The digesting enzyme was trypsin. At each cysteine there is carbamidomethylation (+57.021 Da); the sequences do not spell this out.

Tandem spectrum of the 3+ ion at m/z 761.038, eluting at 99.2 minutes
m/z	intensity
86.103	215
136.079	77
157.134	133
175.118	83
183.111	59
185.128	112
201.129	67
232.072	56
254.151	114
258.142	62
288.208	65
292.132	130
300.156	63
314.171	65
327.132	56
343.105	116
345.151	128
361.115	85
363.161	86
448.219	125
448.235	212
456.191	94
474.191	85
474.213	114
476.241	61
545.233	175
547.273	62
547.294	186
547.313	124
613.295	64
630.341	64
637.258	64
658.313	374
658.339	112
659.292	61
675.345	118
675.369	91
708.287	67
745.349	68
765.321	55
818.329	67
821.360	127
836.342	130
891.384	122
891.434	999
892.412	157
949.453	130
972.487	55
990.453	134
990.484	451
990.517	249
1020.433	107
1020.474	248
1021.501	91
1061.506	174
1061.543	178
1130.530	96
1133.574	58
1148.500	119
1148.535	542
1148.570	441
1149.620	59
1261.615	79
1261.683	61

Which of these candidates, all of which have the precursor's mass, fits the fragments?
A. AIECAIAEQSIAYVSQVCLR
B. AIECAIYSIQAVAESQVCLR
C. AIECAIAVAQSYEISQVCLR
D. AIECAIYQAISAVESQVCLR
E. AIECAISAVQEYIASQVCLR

Best fit: D
Ion types: b and y; matched: 9 for A, 12 for B, 9 for C, 16 for D and 10 for E.

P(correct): 99%
Labelled peaks: 891.43 = y7; 1148.57 = y10; 658.31 = b6; 990.52 = y8; 1020.47 = b9; 448.24 = y3; 547.29 = y4; 1061.54 = y9; 545.23 = b5; 157.13 = a2; 949.45 = b8; 343.11 = int(ECA-H2O); 185.13 = b2; 658.34 = y5-NH3; 456.19 = b4-H2O; 675.37 = y5; 361.12 = int(ECA); 175.12 = y1; 314.17 = b3; 288.21 = y2; 300.16 = int(AVE); 1133.57 = b10; 972.49 = y8-H2O